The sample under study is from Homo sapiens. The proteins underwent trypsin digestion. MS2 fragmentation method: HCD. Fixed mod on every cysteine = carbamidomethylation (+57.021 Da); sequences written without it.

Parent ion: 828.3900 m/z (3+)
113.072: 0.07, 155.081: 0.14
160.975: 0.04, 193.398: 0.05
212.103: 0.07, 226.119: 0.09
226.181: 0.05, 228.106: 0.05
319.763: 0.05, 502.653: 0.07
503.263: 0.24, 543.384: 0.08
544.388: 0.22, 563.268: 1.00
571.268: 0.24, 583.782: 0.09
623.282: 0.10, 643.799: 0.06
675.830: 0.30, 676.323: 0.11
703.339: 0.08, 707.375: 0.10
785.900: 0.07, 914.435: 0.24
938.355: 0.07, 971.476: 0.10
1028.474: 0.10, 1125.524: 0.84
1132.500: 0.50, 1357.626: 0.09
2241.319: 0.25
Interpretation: [+42.0106]-ALASGTEASSTDPGAPGGPGGAEGPMAK
ID confidence: 0.90
Theoretical neutral mass: 2482.1282 Da | From protein: Ubiquitin-conjugating enzyme E2 S (UBE2S, Q16763) | Position in protein: 170-197 | Order taken from the database: A1-D12, P13-A15, P19-G21, A22-E23, G24-K28
Peaks accounted for:
int. PG 155.08
int. PGG 212.10
int. PGA 226.12
y5 503.26
y13^2 563.27
y16^2 675.83
y7 703.34
y10 914.44
y12 1028.47
y13 1125.52